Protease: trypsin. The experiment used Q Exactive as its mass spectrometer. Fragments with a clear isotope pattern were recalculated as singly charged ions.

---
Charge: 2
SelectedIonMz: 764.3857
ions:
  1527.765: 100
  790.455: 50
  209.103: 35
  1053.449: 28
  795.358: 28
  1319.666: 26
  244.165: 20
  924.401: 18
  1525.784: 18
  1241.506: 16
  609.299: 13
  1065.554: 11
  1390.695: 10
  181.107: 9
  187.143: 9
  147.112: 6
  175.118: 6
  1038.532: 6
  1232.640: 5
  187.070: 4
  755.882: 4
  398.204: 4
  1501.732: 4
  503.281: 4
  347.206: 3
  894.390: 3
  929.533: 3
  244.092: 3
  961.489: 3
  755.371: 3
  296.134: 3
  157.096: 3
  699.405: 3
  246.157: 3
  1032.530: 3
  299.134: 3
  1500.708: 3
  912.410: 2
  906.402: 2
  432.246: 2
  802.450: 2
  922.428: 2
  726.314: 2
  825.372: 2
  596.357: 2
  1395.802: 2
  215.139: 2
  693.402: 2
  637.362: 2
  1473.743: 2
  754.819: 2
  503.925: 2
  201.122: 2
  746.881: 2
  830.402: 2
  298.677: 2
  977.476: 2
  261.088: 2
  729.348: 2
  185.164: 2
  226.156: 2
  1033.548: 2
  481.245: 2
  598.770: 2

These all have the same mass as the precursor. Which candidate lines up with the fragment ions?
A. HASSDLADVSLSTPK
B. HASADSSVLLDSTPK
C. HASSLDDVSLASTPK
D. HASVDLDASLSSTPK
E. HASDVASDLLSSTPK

C, peptide HASSLDDVSLASTPK. Counting the matched b and y ions gives 8 for A, 8 for B, 13 for C, 8 for D and 8 for E.

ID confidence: 0.99
Peak assignments:
147.112: y1
244.165: y2
432.246: y4
503.281: y5
1032.530: y10
1232.640: y12
1319.666: y13
1390.695: y14
209.103: b2
296.134: b3
726.314: b7
825.372: b8
912.410: b9
226.156: y2-H2O
894.390: b9-H2O
181.107: a2
755.371: p-H2O++
755.882: p-NH3++
1527.765: p